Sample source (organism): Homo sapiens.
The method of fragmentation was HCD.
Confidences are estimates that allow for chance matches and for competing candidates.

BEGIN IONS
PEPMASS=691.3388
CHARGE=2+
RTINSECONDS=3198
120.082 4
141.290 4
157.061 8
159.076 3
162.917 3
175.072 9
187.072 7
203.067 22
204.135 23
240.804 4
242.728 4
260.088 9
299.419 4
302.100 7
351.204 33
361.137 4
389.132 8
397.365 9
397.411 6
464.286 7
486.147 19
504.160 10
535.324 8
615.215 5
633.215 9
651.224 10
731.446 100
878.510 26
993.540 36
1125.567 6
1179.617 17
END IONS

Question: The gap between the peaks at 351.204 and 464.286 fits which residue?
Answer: Spacing 113.082 -> leucine or isoleucine (L/I), residue mass 113.084.

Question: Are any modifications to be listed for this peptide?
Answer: No, there is none to report.

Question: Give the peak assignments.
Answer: {"204.135": "y2 +GK", "351.204": "y3 +F", "464.286": "y4 +L", "535.324": "y5 +A", "731.446": "y7 +PV", "878.510": "y8 +F", "993.540": "y9 +D", "1179.617": "y11 +GE", "203.067": "b2 +SD", "260.088": "b3 +G", "389.132": "b4 +E", "504.160": "b5 +D", "651.224": "b6 +F", "486.147": "b5-H2O", "633.215": "b6-H2O", "175.072": "a2", "361.137": "a4", "159.076": "int GE-CO", "187.072": "int GE", "302.100": "int DGE", "120.082": "imm F"}

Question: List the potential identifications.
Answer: SDGEDFPVALFGK
ID confidence: 0.99

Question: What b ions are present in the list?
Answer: b2, b3, b4, b5 and b6.

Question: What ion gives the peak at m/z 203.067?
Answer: m/z 203.067 represents b2, namely the first 2 residues (SD), charge 1+.

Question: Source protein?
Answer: Zinc finger CW-type PWWP domain protein 1 (ZCWPW1, Q9H0M4), residues 636 to 648.

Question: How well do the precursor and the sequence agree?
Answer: Against the calculated m/z of 691.3353, the error is +5.0 ppm.